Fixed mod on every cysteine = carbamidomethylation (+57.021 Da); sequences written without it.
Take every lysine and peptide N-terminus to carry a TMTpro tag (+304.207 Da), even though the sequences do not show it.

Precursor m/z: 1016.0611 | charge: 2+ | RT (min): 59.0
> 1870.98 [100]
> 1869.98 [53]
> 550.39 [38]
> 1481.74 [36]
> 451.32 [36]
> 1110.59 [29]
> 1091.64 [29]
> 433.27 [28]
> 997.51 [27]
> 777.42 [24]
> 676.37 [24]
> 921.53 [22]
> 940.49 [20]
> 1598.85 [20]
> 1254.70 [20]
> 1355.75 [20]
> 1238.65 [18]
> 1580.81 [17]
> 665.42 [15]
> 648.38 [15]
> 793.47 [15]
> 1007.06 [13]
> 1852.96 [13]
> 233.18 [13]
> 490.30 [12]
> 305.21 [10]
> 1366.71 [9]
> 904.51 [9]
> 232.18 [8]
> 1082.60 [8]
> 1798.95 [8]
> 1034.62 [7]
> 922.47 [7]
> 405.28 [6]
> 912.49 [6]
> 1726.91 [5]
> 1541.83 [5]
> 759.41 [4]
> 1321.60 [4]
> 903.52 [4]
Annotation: 451.32 y1 +K | 550.39 y2 +V | 665.42 y3 +D | 793.47 y4 +Q | 921.53 y5 +Q | 1034.62 y6 +I | 1091.64 y7 +G | 1254.70 y8 +Y | 1355.75 y9 +T | 1541.83 y10 +W | 1598.85 y11 +G | 433.27 b1 +Q | 490.30 b2 +G | 676.37 b3 +W | 777.42 b4 +T | 940.49 b5 +Y | 997.51 b6 +G | 1110.59 b7 +I | 1238.65 b8 +Q | 1366.71 b9 +Q | 1481.74 b10 +D | 1580.81 b11 +V | 903.52 y5-H2O | 904.51 y5-NH3 | 759.41 b4-H2O | 922.47 b5-H2O | 405.28 a1 | 648.38 a3 | 912.49 a5 | 1082.60 a7 | 1007.06 p-H2O(2+) | 305.21 tag ion
Interpretation: QGWTYGIQQDVK
Estimated confidence: almost certain, 99%
Modified residues: only the fixed ones
Elemental formula: C80[13C]14H145N19[15N]4O26
Calculated mass: 2030.1082 Da
Species: Mus musculus
Neutral mass: 2030.108 Da
Order taken from the database: none

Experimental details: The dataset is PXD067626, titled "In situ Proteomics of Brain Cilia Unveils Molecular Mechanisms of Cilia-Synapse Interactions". Taxon: Mus musculus. Conditions of this sample: extract: streptavidin-enriched biotinylated proteins; fraction: fraction 8. Enzymatic digestion was performed using trypsin. The peptide ions were fragmented by HCD.